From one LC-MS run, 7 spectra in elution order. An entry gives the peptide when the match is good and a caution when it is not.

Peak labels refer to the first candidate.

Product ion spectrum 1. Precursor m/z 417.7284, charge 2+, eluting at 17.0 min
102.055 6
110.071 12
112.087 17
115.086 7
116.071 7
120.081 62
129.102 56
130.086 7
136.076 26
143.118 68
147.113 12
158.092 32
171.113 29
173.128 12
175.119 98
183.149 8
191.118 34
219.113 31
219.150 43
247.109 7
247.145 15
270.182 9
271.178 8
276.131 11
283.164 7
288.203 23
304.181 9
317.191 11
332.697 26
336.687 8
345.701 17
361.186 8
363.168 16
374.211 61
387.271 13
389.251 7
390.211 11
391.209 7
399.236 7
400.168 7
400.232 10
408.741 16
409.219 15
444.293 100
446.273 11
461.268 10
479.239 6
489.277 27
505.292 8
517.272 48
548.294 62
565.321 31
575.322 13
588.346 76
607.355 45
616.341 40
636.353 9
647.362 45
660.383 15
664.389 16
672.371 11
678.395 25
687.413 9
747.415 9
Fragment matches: no ion series assigned
Peptide candidates: not identified

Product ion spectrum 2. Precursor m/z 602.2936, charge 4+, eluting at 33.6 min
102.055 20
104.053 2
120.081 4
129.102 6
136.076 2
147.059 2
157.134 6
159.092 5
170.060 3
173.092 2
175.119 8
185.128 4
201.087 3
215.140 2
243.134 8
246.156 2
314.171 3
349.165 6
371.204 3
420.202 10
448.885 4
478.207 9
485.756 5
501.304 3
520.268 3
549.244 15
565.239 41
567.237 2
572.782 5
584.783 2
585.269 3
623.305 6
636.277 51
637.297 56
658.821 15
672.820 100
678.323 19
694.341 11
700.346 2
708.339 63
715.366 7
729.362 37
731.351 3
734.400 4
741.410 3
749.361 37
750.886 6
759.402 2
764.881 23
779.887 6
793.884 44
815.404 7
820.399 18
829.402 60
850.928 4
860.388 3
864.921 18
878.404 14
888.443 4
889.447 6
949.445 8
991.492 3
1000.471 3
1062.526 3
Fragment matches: no ion series assigned
Peptide candidates: not identified

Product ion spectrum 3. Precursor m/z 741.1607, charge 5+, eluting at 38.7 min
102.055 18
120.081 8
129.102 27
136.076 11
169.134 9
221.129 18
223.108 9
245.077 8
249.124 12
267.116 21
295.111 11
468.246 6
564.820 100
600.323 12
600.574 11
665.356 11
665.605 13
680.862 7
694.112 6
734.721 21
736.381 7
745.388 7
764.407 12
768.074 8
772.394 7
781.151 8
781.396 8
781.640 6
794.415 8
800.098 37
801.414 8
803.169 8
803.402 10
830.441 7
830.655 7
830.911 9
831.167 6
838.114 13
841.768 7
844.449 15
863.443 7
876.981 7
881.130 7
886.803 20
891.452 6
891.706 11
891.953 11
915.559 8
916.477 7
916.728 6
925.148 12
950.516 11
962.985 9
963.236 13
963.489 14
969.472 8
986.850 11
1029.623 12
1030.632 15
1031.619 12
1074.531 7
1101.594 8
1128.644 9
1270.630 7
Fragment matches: no ion series assigned
Peptide candidates: no peptide assigned

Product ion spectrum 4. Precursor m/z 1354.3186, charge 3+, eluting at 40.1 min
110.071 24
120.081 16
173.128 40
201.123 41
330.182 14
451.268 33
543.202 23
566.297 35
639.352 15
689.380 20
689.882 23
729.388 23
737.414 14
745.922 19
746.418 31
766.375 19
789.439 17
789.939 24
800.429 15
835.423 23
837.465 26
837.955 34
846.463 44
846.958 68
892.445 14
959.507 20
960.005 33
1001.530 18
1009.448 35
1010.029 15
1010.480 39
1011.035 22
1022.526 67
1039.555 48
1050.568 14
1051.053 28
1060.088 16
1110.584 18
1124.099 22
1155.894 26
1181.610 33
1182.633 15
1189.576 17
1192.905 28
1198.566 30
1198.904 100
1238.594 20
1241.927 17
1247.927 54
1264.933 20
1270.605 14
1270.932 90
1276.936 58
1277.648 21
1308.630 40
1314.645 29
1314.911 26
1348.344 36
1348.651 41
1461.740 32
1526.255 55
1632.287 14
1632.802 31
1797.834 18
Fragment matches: no ion series assigned
Peptide candidates: not identified

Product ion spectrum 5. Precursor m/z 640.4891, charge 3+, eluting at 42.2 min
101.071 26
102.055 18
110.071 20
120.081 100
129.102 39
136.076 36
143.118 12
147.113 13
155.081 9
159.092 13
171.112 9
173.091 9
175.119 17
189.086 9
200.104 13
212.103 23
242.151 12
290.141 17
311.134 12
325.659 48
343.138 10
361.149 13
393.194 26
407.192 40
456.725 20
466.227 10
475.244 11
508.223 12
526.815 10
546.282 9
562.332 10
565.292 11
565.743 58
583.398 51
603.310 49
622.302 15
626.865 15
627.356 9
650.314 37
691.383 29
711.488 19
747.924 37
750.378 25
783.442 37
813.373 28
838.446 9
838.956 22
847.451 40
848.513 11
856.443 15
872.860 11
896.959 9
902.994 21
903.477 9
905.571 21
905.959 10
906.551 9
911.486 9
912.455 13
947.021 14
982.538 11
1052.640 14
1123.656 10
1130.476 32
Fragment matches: no ion series assigned
Peptide candidates: no confident match

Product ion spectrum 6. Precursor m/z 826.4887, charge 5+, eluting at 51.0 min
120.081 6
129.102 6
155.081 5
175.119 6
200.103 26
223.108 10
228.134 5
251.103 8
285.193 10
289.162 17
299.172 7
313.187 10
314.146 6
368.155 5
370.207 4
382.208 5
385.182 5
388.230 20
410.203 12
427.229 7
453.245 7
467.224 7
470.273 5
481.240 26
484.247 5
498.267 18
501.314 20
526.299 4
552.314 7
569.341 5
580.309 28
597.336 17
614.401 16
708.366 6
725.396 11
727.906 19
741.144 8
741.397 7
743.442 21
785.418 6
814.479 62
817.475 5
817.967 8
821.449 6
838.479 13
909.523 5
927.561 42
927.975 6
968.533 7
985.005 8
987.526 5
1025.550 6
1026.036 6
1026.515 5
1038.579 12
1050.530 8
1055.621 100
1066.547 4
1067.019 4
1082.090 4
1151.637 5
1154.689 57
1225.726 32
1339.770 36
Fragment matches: no ion series assigned
Peptide candidates: unidentified
A peptide near this m/z would explain some peaks: GAALNAVQIAELLVNR (2+), giving y1 175.119, b3 200.103, y2 289.162, b4 313.187, y3 388.230, b5 427.229, b6 498.267, y4 501.314, b7 597.336, y5 614.401, b8 725.396, y6 743.442, y7 814.479, b9 838.479, y8 927.561, y9 1055.621, b12 1151.637, y10 1154.689, y11 1225.726, y12 1339.770

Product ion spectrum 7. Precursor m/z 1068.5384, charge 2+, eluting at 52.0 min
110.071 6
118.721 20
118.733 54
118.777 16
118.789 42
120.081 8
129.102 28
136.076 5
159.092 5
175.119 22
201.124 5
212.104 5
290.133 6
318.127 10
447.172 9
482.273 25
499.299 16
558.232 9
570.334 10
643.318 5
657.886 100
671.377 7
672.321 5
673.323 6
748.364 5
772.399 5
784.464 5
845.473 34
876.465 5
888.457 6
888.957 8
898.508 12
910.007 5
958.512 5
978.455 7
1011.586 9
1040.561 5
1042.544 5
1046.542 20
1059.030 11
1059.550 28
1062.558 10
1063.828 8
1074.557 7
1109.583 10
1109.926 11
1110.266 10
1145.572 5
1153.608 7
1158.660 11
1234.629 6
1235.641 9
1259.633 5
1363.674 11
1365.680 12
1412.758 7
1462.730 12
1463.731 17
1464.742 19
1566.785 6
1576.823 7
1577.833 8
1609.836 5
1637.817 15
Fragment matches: no ion series assigned
Peptide candidates: no confident match

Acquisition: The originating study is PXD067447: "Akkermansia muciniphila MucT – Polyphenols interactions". Biological source: Akkermansia muciniphila ATCC BAA-835. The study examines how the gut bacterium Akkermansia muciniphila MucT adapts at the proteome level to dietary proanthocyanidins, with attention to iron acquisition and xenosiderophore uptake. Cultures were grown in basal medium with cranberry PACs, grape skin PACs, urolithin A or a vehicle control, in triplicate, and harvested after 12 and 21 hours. Experimental condition: strain: MucT (ATCC BAA-835); material: cells; medium: basal medium; treatment: vehicle control; time: 21 h. Protein digestion was performed with trypsin. Spectra from Orbitrap Exploris 480, fragmentation method HCD.